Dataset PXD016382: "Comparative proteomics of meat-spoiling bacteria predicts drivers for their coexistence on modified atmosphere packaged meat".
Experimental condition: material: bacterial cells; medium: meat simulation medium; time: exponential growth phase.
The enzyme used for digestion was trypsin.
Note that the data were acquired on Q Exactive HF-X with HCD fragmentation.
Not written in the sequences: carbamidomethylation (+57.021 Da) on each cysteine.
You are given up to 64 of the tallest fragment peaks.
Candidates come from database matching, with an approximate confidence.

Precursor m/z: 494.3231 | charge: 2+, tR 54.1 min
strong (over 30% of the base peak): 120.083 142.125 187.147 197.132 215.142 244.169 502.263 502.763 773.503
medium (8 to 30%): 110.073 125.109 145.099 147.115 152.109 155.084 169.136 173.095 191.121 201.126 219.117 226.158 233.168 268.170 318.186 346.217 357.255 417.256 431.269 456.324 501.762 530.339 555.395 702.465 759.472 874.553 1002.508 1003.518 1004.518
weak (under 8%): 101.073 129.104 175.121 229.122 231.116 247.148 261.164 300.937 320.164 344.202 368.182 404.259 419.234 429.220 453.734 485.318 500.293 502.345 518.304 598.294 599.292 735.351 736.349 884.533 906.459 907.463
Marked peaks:
147.115,y1
244.169,y2
357.255,y3
456.324,y4
555.395,y5
702.465,y6
773.503,y7
874.553,y8
215.142,b2
129.104,y1-H2O
226.158,y2-H2O
197.132,b2-H2O
268.170,b3-H2O
187.147,a2
485.318,precursor-H2O++
145.099,TA-CO internal
155.084,TA-H2O internal
173.095,TA internal
191.121,AF-CO internal
219.117,AF internal
247.148,FV internal
318.186,AFV internal
320.164,TAF internal
346.217,FVV internal
417.256,AFVV internal
419.234,TAFV internal
120.083,imm. F
Call: LTAFVVLPK
Chance of being right: 99%
Modifications: none; Calculated mass: 986.6165 Da; Error: +15.4 ppm; Matched intensity: 60%; Cleavages seen: 8 of 8; Source protein: Phage major capsid protein (CNY62_02465, A0A291BVU1); Residues: 163-171; Order not fixed by the main ion series: none